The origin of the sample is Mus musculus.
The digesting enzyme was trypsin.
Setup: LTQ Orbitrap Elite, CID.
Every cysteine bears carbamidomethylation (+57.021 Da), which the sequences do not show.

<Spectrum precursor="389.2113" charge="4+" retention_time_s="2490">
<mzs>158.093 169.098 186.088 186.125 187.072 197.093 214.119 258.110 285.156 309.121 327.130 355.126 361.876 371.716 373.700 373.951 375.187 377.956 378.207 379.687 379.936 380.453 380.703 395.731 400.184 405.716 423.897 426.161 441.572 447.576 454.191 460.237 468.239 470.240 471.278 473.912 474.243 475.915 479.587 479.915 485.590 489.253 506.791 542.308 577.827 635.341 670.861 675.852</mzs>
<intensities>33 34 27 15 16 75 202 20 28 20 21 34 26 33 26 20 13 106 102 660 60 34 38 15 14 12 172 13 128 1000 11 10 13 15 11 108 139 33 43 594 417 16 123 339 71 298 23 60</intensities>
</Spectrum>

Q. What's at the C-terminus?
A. Lysine (K)

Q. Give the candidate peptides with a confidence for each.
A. VNAN[+0.9840]AAARPYHIQK (very strong, 99%)

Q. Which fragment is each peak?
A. 447.576 [y12^3] | 485.590 [y13^3] | 542.308 [y9^2] | 635.341 [y11^2] | 214.119 [b2] | 423.897 [y11^3] | 506.791 [y8^2] | 197.093 [b2-17] | 577.827 [y10^2] | 158.093 [int NA-28] | 285.156 [b3] | 186.088 [int NA] | 361.876 [y9^3] | 670.861 [y12^2] | 258.110 [int AN[+0.9840]A] | 187.072 [int AN[+0.9840]] | 186.125 [a2] | 400.184 [b4] | 454.191 [b5-17]

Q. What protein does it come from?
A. Long-chain-fatty-acid--CoA ligase ACSBG1 (Acsbg1, Q99PU5), residues 665 to 678.

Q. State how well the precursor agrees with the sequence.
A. The theoretical value, m/z 389.2100, yields a relative error of +3.3 ppm.